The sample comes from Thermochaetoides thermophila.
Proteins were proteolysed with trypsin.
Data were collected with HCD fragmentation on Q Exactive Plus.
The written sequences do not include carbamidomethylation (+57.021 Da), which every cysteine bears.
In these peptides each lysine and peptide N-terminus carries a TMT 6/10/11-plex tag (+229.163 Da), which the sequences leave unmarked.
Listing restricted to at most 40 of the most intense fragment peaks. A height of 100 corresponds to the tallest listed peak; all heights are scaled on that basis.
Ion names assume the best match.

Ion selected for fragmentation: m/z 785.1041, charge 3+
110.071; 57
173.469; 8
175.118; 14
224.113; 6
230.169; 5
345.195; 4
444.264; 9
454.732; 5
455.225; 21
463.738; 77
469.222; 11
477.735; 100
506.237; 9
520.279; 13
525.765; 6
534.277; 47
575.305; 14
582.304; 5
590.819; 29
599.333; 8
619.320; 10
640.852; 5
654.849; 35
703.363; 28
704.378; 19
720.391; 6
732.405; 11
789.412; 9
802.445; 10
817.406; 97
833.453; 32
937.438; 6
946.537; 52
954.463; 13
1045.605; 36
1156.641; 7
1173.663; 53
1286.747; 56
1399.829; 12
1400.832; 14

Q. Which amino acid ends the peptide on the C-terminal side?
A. Arginine, symbol R.

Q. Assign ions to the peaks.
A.
| m/z | ion |
|---|---|
| 175.118 | y1 |
| 506.237 | y4 |
| 619.320 | y5 |
| 732.405 | y6 |
| 833.453 | y7 |
| 946.537 | y8 |
| 1045.605 | y9 |
| 1173.663 | y10 |
| 1286.747 | y11 |
| 1399.829 | y12 |
| 345.195 | b1 |
| 444.264 | b2 |
| 575.305 | b3 |
| 703.363 | b4 |
| 817.406 | b5 |
| 954.463 | b6 |
| 477.735 | b6^2 |
| 534.277 | b7^2 |
| 590.819 | b8^2 |
| 654.849 | b9^2 |
| 704.378 | b10^2 |
| 1156.641 | y10-NH3 |
| 937.438 | b6-NH3 |
| 469.222 | b6-NH3^2 |
| 525.765 | b7-NH3^2 |
| 582.304 | b8-NH3^2 |
| 802.445 | b12-H2O^2 |
| 789.412 | a5 |
| 110.071 | Imm-H |
| 230.169 | tag ion |
| 1400.832 | y12 isotope |

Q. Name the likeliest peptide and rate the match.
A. DVMQNHLLQVLTLLAMER
Probability: 0.99

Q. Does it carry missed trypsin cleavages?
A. None were missed.

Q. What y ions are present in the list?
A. y1, y4, y5, y6, y7, y8, y9, y10, y11 and y12.

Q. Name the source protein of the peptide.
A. Glucose-6-phosphate 1-dehydrogenase (CTHT_0057650, G0SCL4, Chaetomium thermophilum), residues 245 to 262.

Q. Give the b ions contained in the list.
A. b1, b2, b3, b4, b5, b6, b7, b8, b9 and b10.